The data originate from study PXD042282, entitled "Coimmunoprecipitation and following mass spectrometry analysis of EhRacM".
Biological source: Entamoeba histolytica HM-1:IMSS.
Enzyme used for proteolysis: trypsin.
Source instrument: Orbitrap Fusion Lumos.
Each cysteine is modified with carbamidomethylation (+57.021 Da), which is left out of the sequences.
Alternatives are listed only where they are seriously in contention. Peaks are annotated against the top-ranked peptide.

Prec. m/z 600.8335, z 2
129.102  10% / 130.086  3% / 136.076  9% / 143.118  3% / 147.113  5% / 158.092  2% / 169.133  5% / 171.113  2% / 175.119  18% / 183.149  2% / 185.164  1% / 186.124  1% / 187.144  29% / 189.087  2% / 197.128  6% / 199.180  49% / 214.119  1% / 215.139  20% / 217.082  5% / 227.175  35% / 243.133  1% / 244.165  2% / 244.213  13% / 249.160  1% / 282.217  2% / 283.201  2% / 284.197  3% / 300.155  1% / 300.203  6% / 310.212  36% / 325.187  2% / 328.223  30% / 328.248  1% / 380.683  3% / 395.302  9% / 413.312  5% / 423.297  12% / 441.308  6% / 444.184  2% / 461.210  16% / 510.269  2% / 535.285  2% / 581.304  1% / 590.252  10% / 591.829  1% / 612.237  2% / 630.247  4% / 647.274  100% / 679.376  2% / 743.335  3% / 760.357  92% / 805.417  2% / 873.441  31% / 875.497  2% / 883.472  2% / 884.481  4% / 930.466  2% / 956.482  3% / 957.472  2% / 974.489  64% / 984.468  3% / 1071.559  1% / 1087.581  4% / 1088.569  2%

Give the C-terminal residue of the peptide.
Arginine (R).

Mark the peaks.
143.118 int. IG-28, 158.092 y1-17, 171.113 int. IG, 175.119 y1, 187.144 int. LT-28, 197.128 int. LT-18, 199.180 a2, 215.139 int. LT, 227.175 b2, 284.197 int. IIG, 300.155 int. IGE, 310.212 b3-18, 328.223 b3, 380.683 y7^2, 413.312 a4, 423.297 b4-18, 441.308 b4, 444.184 y4-17, 461.210 y4, 535.285 y10-18^2, 590.252 y5, 591.829 prec-18^2, 630.247 y6-17, 647.274 y6, 743.335 y7-17, 760.357 y7, 873.441 y8, 956.482 y9-18, 957.472 y9-17, 974.489 y9, 1087.581 y10

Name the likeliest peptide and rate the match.
#1 LLTIIGEGNDR - confident, 99%

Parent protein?
Proteasome subunit beta (EHI_078710, C4M4F3), residues 43 to 53.

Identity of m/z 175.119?
The ion y1 gives the peak at m/z 175.119; it corresponds to the last residue (R), charge 1+.

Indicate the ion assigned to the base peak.
The ion y6 accounts for m/z 647.274: the last 6 residues (GEGNDR), charge 1+.